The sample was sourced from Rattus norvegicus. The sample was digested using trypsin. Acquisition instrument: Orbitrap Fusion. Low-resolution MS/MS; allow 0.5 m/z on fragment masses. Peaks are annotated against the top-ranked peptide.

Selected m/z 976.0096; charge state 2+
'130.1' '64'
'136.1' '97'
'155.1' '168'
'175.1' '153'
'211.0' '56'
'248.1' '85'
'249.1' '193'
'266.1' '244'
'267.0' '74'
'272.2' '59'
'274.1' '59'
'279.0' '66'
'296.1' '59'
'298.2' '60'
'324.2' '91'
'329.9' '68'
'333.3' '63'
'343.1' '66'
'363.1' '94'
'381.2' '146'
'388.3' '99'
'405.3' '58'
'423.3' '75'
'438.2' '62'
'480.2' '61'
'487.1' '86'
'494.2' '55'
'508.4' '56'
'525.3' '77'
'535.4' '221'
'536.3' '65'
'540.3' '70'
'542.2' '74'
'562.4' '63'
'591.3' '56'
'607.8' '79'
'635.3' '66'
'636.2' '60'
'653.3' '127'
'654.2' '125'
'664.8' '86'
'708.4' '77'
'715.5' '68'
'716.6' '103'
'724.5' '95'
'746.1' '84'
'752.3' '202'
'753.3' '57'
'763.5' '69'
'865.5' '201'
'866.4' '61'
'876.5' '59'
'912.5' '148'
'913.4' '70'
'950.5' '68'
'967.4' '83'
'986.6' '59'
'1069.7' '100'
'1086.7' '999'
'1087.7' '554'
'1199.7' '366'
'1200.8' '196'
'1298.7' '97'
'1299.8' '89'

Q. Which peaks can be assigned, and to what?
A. 175.1: y1; 535.4: y4; 763.5: y6; 876.5: y7; 1086.7: y9; 1199.7: y10; 1298.7: y11; 266.1: b2; 381.2: b3; 525.3: b5; 653.3: b6; 752.3: b7; 865.5: b8; 1069.7: y9-NH3; 591.3: y10-H2O^2+; 248.1: b2-H2O; 249.1: b2-NH3; 363.1: b3-H2O; 635.3: b6-H2O; 724.5: a7; 536.3: y4 isotope; 753.3: b7 isotope; 866.4: b8 isotope; 1087.7: y9 isotope; 1200.8: y10 isotope; 1299.8: y11 isotope

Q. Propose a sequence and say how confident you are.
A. HQDSGQVIPLIVESC(+57.02)IR (confident, 99%)